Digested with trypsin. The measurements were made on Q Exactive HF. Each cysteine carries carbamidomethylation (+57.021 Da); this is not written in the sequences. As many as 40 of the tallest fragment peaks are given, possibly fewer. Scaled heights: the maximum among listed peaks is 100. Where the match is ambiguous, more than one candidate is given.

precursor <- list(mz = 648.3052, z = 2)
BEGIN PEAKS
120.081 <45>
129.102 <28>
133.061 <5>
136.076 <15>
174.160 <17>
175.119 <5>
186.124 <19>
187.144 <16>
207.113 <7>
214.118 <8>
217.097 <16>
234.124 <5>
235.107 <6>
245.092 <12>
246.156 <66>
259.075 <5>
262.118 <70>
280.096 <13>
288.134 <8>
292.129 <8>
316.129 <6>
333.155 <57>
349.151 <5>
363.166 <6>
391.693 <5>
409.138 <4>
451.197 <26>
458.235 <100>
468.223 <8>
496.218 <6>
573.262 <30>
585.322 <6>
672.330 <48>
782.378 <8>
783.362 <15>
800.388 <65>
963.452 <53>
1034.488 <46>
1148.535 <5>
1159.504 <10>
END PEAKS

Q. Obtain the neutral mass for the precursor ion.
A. First m/z − 1.00728, then × 2: 1294.596 Da.

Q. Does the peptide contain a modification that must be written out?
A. No, none to report.

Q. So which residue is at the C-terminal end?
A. R, arginine.

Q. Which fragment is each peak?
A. 175.119 y1, 246.156 y2, 458.235 y4, 573.262 y5, 672.330 y6, 800.388 y7, 963.452 y8, 1034.488 y9, 1148.535 y10, 262.118 b2, 333.155 b3, 496.218 b4, 782.378 y7-H2O, 783.362 y7-NH3, 391.693 y7-H2O++, 245.092 b2-NH3, 316.129 b3-NH3, 234.124 a2, 468.223 a4, 207.113 internal AY-CO, 235.107 internal AY, 292.129 internal YQ, 349.151 internal NAY, 363.166 internal AYQ, 120.081 imm F, 136.076 imm Y

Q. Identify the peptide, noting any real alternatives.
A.
1) FNAYQVDPDAR (secure)